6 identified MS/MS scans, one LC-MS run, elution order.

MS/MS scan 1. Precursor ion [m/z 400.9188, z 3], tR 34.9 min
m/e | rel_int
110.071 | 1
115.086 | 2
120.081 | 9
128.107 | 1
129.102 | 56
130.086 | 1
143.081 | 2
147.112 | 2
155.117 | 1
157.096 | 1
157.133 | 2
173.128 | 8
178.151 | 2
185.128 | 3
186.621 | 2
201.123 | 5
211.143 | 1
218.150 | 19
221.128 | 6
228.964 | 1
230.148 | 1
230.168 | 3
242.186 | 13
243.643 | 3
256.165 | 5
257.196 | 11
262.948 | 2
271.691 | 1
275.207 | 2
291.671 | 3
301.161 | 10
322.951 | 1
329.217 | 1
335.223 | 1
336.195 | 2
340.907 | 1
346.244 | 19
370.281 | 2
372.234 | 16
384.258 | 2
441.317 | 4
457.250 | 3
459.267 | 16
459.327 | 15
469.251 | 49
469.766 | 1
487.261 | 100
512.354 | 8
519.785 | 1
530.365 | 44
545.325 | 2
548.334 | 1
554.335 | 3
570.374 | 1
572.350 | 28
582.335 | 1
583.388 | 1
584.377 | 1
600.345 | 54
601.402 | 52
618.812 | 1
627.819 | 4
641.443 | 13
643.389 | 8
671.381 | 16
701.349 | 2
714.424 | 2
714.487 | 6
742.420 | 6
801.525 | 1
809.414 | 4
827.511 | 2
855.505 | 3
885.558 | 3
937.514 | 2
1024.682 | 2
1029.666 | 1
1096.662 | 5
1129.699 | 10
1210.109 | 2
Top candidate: RSGVSLAALKKA
Probability: 99%
Assignments: y2 218.150; y3 346.244; y4 459.327; y4 2+ 230.168; y5 530.365; y6 601.402; y7 714.487; y8 801.525; b3 301.161; b5 487.261; b6 600.345; b7 671.381; b7 2+ 336.195; b8 742.420; b9 855.505; y2-NH3 201.123; y3-NH3 329.217; y4-H2O 441.317; y6-NH3 584.377; b5-H2O 469.251; b6-H2O 582.335; b6-H2O 2+ 291.671; a5 459.267; a6 572.350; a7 643.389; a8 714.424; a9 827.511; int(AA-CO) 115.086; int(GV-CO) 129.102; int(AA) 143.081; int(GV) 157.096; int(LA-CO) 157.133; int(LA) 185.128; int(LK) 242.186; int(LAA) 256.165; int(KK) 257.196; int(LKK) 370.281; int(AALK) 384.258

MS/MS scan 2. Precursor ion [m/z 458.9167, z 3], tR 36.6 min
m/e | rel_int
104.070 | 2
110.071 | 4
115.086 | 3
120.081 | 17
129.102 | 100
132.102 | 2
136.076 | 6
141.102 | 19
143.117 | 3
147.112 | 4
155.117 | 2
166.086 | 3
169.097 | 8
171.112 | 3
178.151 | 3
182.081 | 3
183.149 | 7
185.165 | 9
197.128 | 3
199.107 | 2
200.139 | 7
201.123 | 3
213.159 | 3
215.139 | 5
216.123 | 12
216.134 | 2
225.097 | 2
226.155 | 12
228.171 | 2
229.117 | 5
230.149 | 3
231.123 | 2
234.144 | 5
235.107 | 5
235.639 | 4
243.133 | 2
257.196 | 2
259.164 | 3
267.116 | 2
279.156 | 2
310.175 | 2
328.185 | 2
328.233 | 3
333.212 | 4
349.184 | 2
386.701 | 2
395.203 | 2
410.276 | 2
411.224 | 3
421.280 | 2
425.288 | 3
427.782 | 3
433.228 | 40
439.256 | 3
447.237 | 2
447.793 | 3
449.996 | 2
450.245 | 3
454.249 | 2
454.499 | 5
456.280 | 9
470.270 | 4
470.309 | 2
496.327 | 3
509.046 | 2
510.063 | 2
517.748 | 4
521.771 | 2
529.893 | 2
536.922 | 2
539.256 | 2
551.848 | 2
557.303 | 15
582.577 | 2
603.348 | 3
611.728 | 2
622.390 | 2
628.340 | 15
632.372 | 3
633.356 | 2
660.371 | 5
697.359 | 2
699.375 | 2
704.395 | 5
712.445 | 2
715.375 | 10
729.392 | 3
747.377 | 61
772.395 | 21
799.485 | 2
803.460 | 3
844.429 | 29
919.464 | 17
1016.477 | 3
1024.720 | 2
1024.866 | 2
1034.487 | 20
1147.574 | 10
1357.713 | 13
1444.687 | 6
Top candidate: KVIDFGSASHVSK
Probability: 99%
Assignments: y1 147.112; y2 234.144; y3 333.212; y4 470.270; y4 2+ 235.639; y5 557.303; y5 2+ 279.156; y6 628.340; y7 715.375; y8 772.395; y8 2+ 386.701; y9 919.464; y10 1034.487; y10 2+ 517.748; y11 1147.574; b2 228.171; b4 456.280; b5 603.348; b6 660.371; b10 2+ 521.771; y1-H2O 129.102; y2-H2O 216.134; y7-H2O 697.359; y7-H2O 2+ 349.184; y10-H2O 1016.477; b4-NH3 439.256; b7-H2O 729.392; a6 632.372; int(VID) 328.185; int(ASHV) 395.203; Imm-H 110.071; Imm-F 120.081

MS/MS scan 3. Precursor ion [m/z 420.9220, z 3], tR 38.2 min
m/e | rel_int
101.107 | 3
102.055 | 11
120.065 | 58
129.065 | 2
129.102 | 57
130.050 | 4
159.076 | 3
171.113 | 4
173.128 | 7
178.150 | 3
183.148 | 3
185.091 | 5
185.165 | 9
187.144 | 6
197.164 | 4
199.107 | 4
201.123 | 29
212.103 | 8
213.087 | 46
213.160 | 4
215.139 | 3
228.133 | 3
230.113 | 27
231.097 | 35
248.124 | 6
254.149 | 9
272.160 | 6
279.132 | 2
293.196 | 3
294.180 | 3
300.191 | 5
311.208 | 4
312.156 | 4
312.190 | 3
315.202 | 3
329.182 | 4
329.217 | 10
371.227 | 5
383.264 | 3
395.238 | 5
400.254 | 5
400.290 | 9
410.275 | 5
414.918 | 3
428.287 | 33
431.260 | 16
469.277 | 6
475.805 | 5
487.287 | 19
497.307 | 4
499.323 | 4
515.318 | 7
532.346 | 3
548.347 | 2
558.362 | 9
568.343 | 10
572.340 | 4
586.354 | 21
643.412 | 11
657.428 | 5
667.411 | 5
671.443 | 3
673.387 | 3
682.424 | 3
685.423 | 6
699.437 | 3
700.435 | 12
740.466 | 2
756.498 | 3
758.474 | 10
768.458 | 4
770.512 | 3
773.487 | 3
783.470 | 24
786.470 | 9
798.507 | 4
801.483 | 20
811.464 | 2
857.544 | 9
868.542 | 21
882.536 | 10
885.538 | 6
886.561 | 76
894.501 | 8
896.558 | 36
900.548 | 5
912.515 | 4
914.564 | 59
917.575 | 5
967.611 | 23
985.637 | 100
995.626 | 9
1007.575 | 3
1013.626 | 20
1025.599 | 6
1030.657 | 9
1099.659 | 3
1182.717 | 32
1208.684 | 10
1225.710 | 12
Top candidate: KSLVSKGTLVQT
Probability: 99%
Assignments: y1 120.065; y2 248.124; b3 329.217; b4 428.287; b5 515.318; b6 643.412; b7 700.435; b8 801.483; b9 914.564; b10 1013.626; y1-H2O 102.055; y2-H2O 230.113; y2-NH3 231.097; y3-H2O 329.182; b2-NH3 199.107; b3-H2O 311.208; b3-NH3 312.190; b4-H2O 410.275; b5-H2O 497.307; b7-H2O 682.424; b8-H2O 783.470; b9-H2O 896.558; b10-H2O 995.626; a1 101.107; a4 400.290; a8 773.487; a10 985.637; precursor-H2O 3+ 414.918; int(GTL-H2O) 254.149; int(GTL) 272.160; int(SLV) 300.191; int(VSK) 315.202; int(GTLV) 371.227; int(KGTL) 400.254

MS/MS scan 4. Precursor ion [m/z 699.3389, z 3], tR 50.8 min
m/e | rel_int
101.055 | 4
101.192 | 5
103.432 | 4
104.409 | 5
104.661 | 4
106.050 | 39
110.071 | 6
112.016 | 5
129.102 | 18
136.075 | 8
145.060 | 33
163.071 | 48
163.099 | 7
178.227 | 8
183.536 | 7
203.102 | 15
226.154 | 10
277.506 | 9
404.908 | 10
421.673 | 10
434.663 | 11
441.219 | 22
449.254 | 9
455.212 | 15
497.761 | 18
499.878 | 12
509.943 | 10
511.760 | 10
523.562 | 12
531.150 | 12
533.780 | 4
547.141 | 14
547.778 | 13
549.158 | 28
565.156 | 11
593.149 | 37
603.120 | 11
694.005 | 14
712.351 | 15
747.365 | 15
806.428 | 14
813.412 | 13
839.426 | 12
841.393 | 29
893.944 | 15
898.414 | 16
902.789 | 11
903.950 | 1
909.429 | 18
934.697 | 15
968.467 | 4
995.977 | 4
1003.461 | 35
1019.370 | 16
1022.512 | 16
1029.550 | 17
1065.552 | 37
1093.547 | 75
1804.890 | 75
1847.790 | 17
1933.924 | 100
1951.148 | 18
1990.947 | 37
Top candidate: M(ox)GHLKYYLAPKIEDEEGS
Probability: 90%
Assignments: y1 106.050; y2 163.071; y9 1003.461; b4 455.212; b7 909.429; b8 1022.512; b8 2+ 511.760; b9 1093.547; b15 1804.890; b16 1933.924; b17 1990.947; b17 2+ 995.977; y2-H2O 145.060; b9-CH4SO 1029.550; b15-H2O 2+ 893.944; a9 1065.552; int(PK) 226.154; int(PKIEDE) 712.351; Imm-H 110.071; Imm-Y 136.075

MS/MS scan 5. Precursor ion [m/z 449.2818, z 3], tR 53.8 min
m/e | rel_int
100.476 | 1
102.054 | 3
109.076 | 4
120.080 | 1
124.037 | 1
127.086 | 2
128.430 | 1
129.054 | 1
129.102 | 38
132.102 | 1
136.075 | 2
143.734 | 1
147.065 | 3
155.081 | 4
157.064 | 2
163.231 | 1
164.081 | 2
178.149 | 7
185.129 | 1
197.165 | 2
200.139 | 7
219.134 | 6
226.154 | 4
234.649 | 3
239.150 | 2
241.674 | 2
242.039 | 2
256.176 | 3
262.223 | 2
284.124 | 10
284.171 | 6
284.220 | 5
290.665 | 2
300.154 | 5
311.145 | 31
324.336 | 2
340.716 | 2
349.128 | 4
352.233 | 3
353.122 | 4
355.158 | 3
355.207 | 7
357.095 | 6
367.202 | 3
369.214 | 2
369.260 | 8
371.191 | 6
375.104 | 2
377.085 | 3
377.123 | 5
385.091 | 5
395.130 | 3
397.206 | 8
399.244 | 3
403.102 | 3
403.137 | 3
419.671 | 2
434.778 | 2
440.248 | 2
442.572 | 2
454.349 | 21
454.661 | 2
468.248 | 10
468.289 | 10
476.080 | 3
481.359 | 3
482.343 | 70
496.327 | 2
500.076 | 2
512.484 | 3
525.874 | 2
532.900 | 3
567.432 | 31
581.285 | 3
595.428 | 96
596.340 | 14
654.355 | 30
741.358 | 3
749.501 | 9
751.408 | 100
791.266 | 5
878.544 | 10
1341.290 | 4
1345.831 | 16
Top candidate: VRLLLPGELAKH
Probability: 99%
Assignments: y2 284.171; y3 355.207; y4 468.289; y4 2+ 234.649; y6 654.355; y7 751.408; b2 256.176; b3 369.260; b4 482.343; b4 2+ 241.674; b5 595.428; b7 749.501; b8 878.544; y7-H2O 2+ 367.202; b2-NH3 239.150; b2-NH3 2+ 120.080; b3-NH3 352.233; a4 454.349; a5 567.432; precursor 1345.831; int(PG-CO) 127.086; int(PG) 155.081; int(LA) 185.129; int(AK) 200.139; int(PGE) 284.124; int(GEL) 300.154; int(GELA) 371.191; int(LPGE) 397.206; int(PGELAK) 596.340; Imm-E 102.054

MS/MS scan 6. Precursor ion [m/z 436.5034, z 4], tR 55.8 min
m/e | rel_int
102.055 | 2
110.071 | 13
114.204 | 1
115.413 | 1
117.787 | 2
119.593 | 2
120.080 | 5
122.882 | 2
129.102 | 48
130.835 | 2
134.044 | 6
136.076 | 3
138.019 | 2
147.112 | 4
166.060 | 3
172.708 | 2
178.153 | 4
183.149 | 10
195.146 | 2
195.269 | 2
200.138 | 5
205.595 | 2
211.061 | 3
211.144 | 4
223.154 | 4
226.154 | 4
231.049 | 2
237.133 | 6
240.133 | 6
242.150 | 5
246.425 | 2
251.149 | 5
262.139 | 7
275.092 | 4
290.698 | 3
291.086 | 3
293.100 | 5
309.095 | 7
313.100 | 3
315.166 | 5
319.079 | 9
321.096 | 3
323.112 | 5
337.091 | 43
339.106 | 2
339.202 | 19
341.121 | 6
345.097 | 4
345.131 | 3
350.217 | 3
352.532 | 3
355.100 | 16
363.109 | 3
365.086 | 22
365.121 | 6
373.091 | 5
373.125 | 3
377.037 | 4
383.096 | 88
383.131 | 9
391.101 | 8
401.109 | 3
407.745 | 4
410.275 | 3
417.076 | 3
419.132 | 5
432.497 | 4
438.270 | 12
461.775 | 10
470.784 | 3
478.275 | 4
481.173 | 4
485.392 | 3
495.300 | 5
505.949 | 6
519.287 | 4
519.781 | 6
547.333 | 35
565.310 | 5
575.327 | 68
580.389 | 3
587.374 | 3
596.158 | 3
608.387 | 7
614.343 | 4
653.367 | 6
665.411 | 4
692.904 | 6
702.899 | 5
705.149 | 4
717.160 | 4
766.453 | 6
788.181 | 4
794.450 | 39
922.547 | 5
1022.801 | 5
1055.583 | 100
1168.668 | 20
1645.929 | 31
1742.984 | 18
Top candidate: PLQVHLPLRQIGEKD
Probability: 99%
Assignments: y1 134.044; y2 262.139; y9 1055.583; y9 3+ 352.532; y10 1168.668; y11 2+ 653.367; y12 2+ 702.899; y14 1645.929; b2 211.144; b3 339.202; b4 438.270; b5 575.327; y9-H2O 2+ 519.287; y9-NH3 2+ 519.781; a2 183.149; a4 410.275; a5 547.333; precursor 1742.984; int(GEK) 315.166; int(VHL) 350.217; int(LQVH) 478.275; int(PLRQ) 495.300; int(PLRQI) 608.387; int(PLRQIG) 665.411; Imm-E 102.055; Imm-H 110.071

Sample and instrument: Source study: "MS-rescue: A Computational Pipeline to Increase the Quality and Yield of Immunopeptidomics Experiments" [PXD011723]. Taxon: Homo sapiens. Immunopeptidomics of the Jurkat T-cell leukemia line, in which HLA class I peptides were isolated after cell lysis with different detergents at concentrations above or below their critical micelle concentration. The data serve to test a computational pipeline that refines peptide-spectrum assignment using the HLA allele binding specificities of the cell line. Sample conditions: strain: Jurkat; material: cells; health: T-cell acute lymphoblastic leukemia; treatment: lysis with sodium deoxycholate; dose: 0.25% (w/v); extract: HLA class I immunoprecipitation (W6/32); fraction: pooled even fractions. The samples were not digested with a protease. The spectra were recorded on Orbitrap Fusion Lumos.